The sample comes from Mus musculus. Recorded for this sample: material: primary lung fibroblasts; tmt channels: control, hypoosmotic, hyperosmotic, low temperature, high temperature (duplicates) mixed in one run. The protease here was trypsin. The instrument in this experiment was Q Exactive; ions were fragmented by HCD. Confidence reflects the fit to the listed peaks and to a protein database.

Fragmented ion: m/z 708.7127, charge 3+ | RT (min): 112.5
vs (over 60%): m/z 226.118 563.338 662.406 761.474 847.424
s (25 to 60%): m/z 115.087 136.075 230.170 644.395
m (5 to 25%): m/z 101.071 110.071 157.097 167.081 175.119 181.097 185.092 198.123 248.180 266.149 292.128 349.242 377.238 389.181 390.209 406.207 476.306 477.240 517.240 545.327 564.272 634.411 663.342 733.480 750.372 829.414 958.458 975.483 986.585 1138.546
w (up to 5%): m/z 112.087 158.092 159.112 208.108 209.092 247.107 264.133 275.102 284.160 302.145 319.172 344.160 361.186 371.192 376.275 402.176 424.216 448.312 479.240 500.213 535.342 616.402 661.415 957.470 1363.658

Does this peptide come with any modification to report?
Yes, it bears a TMT 6/10/11-plex tag on the N-terminus.

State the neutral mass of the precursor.
The expression (m/z − 1.00728) × 3 evaluates to 2123.116 Da.

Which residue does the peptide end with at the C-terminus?
R, arginine.

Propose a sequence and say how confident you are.
- (tmt)-FVSVVPQYQPSVSSAGSR (almost certain)

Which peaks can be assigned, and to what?
175.119 → y1+ +R
319.172 → y3+ +GS
390.209 → y4+ +A
477.240 → y5+ +S
564.272 → y6+ +S
663.342 → y7+ +V
750.372 → y8+ +S
847.424 → y9+ +P
424.216 → y9++
975.483 → y10+ +Q
1138.546 → y11+ +Y
1363.658 → y13+ +PQ
377.238 → b1+ +(tmt)-F
476.306 → b2+ +V
563.338 → b3+ +S
662.406 → b4+ +V
761.474 → b5+ +V
986.585 → b7+ +PQ
158.092 → y1-NH3+
302.145 → y3-NH3+
829.414 → y9-H2O+
957.470 → y10-H2O+
958.458 → y10-NH3+
479.240 → y10-H2O++
545.327 → b3-H2O+
644.395 → b4-H2O+
349.242 → a1+
448.312 → a2+
535.342 → a3+
634.411 → a4+
733.480 → a5+
157.097 → internal PS-CO
167.081 → internal PS-H2O
185.092 → internal PS
198.123 → internal PQ-CO
226.118 → internal PQ
264.133 → internal QY-CO
266.149 → internal PSV-H2O
284.160 → internal PSV
292.128 → internal QY
371.192 → internal PSVS
389.181 → internal PQY
517.240 → internal PQYQ
101.071 → Q immonium
112.087 → R-NH3 immonium
136.075 → Y immonium
230.170 → cleaved tag